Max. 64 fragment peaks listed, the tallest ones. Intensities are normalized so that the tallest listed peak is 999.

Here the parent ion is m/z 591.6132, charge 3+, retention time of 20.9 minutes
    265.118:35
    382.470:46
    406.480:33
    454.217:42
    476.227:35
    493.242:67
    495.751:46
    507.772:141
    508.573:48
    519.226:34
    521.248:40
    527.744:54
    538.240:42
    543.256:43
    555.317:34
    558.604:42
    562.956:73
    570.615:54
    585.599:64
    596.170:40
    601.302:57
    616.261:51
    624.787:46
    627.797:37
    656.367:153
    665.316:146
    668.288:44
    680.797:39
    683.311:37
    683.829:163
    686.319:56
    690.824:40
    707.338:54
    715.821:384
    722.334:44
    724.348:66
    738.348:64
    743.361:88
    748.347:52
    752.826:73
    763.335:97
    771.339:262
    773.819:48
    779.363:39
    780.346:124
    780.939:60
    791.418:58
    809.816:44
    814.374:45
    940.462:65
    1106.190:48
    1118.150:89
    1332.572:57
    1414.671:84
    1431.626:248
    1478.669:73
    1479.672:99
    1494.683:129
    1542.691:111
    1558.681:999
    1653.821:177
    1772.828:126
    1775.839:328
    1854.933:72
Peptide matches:
#1 TLQTM(ox)QNFQKENM(ox)K	probable
Mass error: -3.1 ppm
Matched intensity: 37%
Organism: Homo sapiens
Observed mass: 1771.818 Da
Residues whose order the peaks leave open: T1-L2, T4-Q6, F8-Q9, K10-E11, M13-K14
Fragment annotation:
| m/z | ion |
|---|---|
| 665.316 | y5 |
| 940.462 | y7 |
| 527.744 | y8^2 |
| 715.821 | y11^2 |
| 1558.681 | y12 |
| 683.311 | b11^2 |
| 1479.672 | b12 |
| 519.226 | y4-18 |
| 495.751 | y8-64^2 |
| 1494.683 | y12-64 |
| 771.339 | y12-17^2 |
| 585.599 | prec-18^3 |

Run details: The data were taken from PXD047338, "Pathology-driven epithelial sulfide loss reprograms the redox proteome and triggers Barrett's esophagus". Species of origin: Homo sapiens. Sample conditions: material: esophageal biopsy. Protein digestion was performed with trypsin. Instrument | timsTOF Pro 2.